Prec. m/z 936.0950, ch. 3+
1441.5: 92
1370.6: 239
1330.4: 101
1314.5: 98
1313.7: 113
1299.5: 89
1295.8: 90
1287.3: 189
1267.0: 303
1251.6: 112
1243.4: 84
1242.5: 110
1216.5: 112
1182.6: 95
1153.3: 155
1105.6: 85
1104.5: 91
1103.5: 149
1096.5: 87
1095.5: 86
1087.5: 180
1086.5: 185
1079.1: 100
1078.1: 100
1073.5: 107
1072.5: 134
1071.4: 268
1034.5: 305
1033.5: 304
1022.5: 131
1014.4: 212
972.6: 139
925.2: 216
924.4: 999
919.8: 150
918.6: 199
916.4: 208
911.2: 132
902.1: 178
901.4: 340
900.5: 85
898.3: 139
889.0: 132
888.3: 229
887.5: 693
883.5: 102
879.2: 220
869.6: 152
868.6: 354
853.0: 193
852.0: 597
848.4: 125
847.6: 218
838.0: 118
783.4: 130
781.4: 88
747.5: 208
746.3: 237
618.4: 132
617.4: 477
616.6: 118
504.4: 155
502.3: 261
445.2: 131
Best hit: VC[+57.0215]YLDEYQGNAGANFAVSTEN[+0.9840]GGLGAK (high)
Modified residues: carbamidomethylation on C2 and deamidation on N21
Molecular formula: C120H180N32O44S
Mass error: +2.8 ppm
Cleavages seen: 16 of 26
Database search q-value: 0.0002
Stretches of unproven order: V1-E6, Y7-Q8, G9-N10, V17-S18, G23-L24, G25-A26
Identified fragments:
mz,ion
445.2,y5+
502.3,y6+
617.4,y7+
746.3,y8+
847.6,y9+
1033.5,y11+
1251.6,y13+
783.4,y17++
868.6,y19++
1014.4,y21++
1071.4,b8+
1242.5,b10+
1313.7,b11+
1370.6,b12+
1441.5,b13+
852.0,b15++
887.5,b16++
1095.5,b20++
1153.3,b21++
1267.0,b24++
1330.4,b26++
916.4,y10-H2O+
1086.5,y12-H2O+ or b20-H2O++
618.4,y7+ iso1
848.4,y9+ iso1
1072.5,b8+ iso1
1243.4,b10+ iso1
1314.5,b11+ iso1

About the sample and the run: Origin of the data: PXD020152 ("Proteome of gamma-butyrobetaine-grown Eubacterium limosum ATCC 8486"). organism=Eubacterium limosum. Conditions of this sample: strain: ATCC 8486; genome: CP019962.1; material: cells; treatment: gamma-butyrobetaine as growth substrate; dose: 50 mM; medium: defined anaerobic low salt medium. Digestion: trypsin. MS used: Orbitrap Fusion. Fragments were measured at unit resolution, so match them within 0.5 m/z.